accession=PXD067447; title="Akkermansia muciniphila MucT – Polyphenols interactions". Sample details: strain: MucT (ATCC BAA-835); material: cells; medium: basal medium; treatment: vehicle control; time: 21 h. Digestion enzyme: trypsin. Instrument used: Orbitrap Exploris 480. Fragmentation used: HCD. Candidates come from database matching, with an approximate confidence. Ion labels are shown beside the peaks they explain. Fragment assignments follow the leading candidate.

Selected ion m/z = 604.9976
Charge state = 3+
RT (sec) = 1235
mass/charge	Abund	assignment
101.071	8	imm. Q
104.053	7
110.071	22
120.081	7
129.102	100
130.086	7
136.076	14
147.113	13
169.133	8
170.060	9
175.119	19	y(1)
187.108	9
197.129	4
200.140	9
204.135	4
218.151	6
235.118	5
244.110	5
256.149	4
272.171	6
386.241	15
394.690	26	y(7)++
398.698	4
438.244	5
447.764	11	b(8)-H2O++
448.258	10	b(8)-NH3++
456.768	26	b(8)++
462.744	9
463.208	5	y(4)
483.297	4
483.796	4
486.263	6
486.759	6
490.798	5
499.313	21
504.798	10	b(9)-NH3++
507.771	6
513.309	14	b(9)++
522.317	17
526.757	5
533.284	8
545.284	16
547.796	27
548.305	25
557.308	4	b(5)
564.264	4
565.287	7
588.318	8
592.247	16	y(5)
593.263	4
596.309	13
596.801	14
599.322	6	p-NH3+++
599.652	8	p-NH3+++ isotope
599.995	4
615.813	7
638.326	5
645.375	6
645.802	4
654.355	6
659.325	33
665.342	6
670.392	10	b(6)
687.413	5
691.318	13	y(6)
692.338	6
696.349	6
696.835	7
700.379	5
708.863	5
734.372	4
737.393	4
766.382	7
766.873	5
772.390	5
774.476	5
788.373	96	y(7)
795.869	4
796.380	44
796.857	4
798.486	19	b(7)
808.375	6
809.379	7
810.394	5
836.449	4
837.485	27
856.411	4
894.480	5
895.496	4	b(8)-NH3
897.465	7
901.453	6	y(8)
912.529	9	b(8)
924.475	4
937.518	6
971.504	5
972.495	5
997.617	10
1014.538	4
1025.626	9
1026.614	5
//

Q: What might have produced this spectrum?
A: SAIRELKNIPVEQGCR
Posterior probability: 99%

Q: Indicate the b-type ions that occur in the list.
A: b5, b6, b7, b8 and b9.

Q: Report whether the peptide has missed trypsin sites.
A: Yes, 2: after R4 and K7.